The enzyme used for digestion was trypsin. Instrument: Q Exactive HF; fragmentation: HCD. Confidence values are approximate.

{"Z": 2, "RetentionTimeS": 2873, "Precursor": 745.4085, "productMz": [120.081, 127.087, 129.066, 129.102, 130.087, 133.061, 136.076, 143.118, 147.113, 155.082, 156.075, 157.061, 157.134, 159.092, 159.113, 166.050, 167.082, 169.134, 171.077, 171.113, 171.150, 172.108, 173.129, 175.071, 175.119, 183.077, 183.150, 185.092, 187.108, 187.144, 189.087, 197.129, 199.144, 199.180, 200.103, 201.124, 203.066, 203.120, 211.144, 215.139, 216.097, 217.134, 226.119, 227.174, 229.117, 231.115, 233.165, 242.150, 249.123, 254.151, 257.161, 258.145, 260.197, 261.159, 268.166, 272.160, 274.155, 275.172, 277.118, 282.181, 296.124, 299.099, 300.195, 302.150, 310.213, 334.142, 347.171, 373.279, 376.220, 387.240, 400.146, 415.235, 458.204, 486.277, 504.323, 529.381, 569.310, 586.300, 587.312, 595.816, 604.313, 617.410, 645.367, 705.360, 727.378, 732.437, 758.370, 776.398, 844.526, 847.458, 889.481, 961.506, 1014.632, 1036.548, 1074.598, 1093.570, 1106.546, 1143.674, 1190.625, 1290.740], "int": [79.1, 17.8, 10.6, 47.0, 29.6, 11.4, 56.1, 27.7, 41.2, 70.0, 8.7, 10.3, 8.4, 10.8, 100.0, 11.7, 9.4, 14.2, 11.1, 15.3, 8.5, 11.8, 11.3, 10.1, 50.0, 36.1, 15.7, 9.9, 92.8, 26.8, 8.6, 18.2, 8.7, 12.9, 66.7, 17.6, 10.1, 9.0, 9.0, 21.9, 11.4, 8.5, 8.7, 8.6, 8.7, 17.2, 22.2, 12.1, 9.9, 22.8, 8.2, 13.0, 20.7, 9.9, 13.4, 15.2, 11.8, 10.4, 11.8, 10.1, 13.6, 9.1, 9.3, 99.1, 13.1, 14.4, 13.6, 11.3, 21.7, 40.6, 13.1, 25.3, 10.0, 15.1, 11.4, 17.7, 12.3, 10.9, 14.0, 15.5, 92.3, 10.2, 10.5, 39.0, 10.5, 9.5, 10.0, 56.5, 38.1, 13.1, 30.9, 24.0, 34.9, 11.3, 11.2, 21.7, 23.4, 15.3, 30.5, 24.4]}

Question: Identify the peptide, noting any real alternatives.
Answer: SVLPGFIATPMTQK
Match confidence: 0.99

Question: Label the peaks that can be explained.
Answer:
159.113: a(2)
302.150: int(PGF)
187.108: b(2)
604.313: y(5)
120.081: immonium F
776.398: y(7)
129.102: y(1)-H2O
147.113: y(1)
705.360: y(6)
889.481: y(8)
1190.625: y(11)
130.087: y(1)-NH3
415.235: int(LPGF)
376.220: y(3)
1093.570: y(10)
595.816: y(11) 2+
268.166: int(LPG)
310.213: int(VLP)
258.145: y(2)-NH3
1036.548: y(9)
586.300: y(5)-H2O
275.172: y(2)
282.181: b(3)-H2O
458.204: int(PMTQ)
300.195: b(3)
257.161: y(2)-H2O

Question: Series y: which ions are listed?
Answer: y1, y2, y3, y5, y6, y7, y8, y9, y10 and y11.

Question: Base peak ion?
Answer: The ion at m/z 159.113 is a(2), corresponding to the first 2 residues (SV), charge 1+, minus CO.

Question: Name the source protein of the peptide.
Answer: (3R)-3-hydroxyacyl-CoA dehydrogenase (Hsd17b8, P50171), residues 194 to 207.

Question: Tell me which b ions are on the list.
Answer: b2 and b3.